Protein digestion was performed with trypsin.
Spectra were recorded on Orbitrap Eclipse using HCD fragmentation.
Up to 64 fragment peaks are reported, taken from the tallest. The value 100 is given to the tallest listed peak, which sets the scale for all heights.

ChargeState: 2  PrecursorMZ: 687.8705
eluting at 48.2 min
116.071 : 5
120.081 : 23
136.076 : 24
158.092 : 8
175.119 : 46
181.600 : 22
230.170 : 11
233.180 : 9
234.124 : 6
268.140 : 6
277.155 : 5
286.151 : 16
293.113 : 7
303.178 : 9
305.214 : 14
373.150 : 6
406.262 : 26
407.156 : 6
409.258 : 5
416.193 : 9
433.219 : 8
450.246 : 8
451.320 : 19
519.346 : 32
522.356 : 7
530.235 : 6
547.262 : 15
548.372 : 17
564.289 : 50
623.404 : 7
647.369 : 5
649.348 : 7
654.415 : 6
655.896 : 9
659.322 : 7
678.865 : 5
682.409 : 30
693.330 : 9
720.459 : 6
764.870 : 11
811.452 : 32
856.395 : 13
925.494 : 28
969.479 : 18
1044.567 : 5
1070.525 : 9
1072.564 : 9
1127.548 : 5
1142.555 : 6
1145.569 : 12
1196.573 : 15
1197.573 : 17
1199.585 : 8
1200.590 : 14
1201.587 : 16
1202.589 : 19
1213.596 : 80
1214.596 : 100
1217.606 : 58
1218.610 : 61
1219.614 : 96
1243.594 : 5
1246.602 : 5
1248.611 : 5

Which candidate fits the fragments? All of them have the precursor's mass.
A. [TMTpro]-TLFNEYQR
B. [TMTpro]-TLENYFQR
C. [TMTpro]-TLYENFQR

Answer: C ([TMTpro]-TLYENFQR). Matched b and y ion counts: 7 for A, 9 for B and 13 for C.

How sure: 99%
Marked peaks: y1 at 175.119, y2 at 303.178, y3 at 450.246, y4 at 564.289, y5 at 693.330, y6 at 856.395, y7 at 969.479, b1 at 406.262, b2 at 519.346, b3 at 682.409, b4 at 811.452, b5 at 925.494, b6 at 1072.564, y1-NH3 at 158.092, y2-NH3 at 286.151, y3-NH3 at 433.219, y4-NH3 at 547.262, a3 at 654.415, a6 at 1044.567, precursor-H2O++ at 678.865, internal-YEN at 407.156, Imm-F at 120.081, Imm-Y at 136.076, intact tag at 305.214